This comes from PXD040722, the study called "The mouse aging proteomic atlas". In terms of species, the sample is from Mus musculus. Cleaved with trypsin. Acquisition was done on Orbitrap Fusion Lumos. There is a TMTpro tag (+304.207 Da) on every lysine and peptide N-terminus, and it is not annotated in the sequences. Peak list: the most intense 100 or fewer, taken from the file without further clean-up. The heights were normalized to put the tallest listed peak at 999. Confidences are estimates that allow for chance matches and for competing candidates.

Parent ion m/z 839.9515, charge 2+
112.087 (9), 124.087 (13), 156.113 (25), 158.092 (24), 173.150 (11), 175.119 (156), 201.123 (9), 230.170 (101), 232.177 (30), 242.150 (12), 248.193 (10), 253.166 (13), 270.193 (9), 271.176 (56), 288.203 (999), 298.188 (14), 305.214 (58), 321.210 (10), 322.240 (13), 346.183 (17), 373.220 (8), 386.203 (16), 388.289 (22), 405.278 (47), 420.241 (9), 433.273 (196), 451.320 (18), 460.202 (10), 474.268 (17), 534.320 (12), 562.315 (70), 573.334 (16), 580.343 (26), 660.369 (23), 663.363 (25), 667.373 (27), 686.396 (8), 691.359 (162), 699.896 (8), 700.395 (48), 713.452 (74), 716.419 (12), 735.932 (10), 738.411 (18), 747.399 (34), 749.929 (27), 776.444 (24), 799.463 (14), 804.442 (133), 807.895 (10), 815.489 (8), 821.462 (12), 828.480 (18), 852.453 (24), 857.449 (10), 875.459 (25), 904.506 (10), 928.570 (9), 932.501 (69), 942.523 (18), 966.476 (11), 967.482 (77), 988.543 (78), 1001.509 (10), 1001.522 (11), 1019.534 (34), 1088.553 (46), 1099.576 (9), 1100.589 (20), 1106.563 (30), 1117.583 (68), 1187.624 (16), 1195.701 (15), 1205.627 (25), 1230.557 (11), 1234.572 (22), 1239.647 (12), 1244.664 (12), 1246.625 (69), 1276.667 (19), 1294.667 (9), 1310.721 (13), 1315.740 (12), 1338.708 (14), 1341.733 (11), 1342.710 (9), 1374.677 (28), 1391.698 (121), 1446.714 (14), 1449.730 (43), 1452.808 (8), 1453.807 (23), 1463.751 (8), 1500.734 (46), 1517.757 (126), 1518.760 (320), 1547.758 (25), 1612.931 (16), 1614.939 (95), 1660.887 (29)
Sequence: QEELQSSVADLR (almost certain)
Modifications: only the fixed ones
Monoisotopic mass: 1677.8858 Da
Mass error: +1.6 ppm
Cleavages seen: 11 of 11
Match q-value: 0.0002
Order taken from the database: none
Fragment annotation: {"175.119": "y1", "288.203": "y2", "474.268": "y4", "573.334": "y5", "660.369": "y6", "747.399": "y7", "875.459": "y8", "988.543": "y9", "1117.583": "y10", "1246.625": "y11", "433.273": "b1", "562.315": "b2", "691.359": "b3", "804.442": "b4", "932.501": "b5", "1019.534": "b6", "1106.563": "b7", "1205.627": "b8", "1276.667": "b9", "1391.698": "b10", "158.092": "y1-NH3", "270.193": "y2-H2O", "271.176": "y2-NH3", "386.203": "y3-NH3", "857.449": "y8-H2O", "1099.576": "y10-H2O", "1001.522": "b6-H2O", "1088.553": "b7-H2O", "1187.624": "b8-H2O", "1374.677": "b10-NH3", "405.278": "a1", "534.320": "a2", "663.363": "a3", "776.444": "a4", "904.506": "a5", "242.150": "internal LQ", "112.087": "imm(R-NH3)", "305.214": "intact tag"}